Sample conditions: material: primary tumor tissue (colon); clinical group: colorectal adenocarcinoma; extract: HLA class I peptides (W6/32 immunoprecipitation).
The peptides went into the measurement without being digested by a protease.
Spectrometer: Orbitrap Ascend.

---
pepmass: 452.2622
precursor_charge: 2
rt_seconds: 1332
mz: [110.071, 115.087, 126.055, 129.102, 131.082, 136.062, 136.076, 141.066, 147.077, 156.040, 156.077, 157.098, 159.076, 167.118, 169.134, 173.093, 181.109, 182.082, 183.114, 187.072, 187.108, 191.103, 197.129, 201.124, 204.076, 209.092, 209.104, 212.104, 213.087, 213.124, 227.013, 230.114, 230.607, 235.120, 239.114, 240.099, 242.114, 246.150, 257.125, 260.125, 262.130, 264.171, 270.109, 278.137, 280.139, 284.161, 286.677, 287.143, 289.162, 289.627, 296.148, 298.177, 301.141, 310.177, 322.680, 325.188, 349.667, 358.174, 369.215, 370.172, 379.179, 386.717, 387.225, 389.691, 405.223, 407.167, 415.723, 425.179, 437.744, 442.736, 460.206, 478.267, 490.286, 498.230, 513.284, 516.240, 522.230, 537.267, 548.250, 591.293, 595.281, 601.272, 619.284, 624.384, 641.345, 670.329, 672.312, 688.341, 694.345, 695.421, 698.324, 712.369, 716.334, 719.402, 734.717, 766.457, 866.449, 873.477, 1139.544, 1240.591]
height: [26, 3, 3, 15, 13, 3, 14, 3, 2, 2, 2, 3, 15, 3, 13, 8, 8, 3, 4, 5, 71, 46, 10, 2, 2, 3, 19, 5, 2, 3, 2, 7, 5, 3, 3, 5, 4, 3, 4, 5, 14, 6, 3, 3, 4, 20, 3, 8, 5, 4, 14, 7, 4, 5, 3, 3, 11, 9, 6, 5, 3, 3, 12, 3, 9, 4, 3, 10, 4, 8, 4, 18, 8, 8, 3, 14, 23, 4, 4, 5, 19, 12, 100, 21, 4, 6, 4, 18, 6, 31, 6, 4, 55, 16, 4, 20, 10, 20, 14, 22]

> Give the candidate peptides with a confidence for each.
HAAPLPARA (confidence 0.99)

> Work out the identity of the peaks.
imm(H) (110.071); a2 (181.109); b2 (209.104); b3-H2O (262.130); y5²⁺ (264.171); b3 (280.139); y6 (624.384); y7 (695.421); y8 (766.457)
Likely co-fragmented peptide: DATHPPPPA [z=2] - b2 (187.072); y2 (187.108); y3 (284.161); b4 (425.179); y5 (478.267); b5 (522.230); b6 (619.284); b7 (716.334)